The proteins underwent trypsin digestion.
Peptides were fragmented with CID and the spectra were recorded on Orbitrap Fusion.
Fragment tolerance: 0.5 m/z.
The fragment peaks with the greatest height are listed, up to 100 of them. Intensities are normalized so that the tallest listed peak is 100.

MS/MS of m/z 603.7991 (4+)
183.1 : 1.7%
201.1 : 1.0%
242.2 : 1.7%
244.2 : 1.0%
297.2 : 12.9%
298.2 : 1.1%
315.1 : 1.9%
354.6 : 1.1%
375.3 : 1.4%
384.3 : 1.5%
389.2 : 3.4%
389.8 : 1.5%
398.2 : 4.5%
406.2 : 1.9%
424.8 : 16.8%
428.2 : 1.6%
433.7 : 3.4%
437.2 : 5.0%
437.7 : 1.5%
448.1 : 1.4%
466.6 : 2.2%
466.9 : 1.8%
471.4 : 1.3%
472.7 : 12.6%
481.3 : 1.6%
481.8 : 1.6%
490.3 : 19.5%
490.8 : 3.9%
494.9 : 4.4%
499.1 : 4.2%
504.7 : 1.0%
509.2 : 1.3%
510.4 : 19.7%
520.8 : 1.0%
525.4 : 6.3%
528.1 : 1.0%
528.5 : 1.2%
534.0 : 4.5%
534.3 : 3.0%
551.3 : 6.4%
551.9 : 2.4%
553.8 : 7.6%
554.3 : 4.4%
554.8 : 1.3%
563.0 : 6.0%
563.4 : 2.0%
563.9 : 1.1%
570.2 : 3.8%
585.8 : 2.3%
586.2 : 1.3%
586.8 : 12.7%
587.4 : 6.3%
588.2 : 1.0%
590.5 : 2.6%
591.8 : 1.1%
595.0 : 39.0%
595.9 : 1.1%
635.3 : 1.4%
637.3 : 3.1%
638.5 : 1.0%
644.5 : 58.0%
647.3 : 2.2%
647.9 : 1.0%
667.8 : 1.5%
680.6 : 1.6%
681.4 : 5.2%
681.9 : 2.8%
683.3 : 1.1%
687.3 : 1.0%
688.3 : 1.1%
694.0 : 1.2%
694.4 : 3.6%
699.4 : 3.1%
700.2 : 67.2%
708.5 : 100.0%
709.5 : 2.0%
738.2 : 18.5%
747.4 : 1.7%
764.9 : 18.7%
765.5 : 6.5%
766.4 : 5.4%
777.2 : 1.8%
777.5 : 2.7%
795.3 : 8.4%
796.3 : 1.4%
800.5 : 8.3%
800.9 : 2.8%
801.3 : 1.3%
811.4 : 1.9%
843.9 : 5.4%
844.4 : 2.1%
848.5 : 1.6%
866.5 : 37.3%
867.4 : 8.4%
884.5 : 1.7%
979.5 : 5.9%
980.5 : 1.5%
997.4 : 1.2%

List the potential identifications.
- EANPDKASALQDAIDGKTPDLDK: 99%

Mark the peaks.
b3-H2O = 297.2, y13(3+) = 472.7, y4 = 490.3, y9(2+) = 494.9, y14(3+) = 510.4, y11(2+) or y17(3+) = 586.8, y5 = 587.4, y5 M+1 = 588.2, b6-H2O = 637.3, b6-H2O M+1 = 638.5, y12(2+) = 644.5, y20(3+) = 700.2, y13(2+) = 708.5, y21(3+) = 738.2, y14(2+) = 764.9, b8-H2O = 795.3, b8-H2O M+1 = 796.3, y15(2+) = 800.5, y16(2+) = 843.9, b9-H2O = 866.5, b10-H2O = 979.5, b10-H2O M+1 = 980.5